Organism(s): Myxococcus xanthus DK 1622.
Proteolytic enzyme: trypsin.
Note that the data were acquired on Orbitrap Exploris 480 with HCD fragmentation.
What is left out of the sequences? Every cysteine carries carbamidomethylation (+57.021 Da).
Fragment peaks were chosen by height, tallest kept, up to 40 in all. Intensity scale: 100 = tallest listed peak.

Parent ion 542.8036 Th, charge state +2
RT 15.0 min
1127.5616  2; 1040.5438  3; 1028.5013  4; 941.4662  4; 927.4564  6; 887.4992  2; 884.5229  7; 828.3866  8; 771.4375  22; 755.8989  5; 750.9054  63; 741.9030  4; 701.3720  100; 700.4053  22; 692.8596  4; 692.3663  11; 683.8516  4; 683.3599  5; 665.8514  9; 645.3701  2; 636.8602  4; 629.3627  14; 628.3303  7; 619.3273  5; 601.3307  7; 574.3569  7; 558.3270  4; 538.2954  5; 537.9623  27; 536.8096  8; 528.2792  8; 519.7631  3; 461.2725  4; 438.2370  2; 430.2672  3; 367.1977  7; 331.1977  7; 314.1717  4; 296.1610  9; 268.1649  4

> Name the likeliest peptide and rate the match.
EALAAAQVSPK (prob. 0.99)

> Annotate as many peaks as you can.
y3 331.1977, y4 430.2672, y5 558.3270, y6 629.3627, y7 700.4053, y8 771.4375, y9 884.5229, b3 314.1717, b3-H2O 296.1610, b4-H2O 367.1977, b5-H2O 438.2370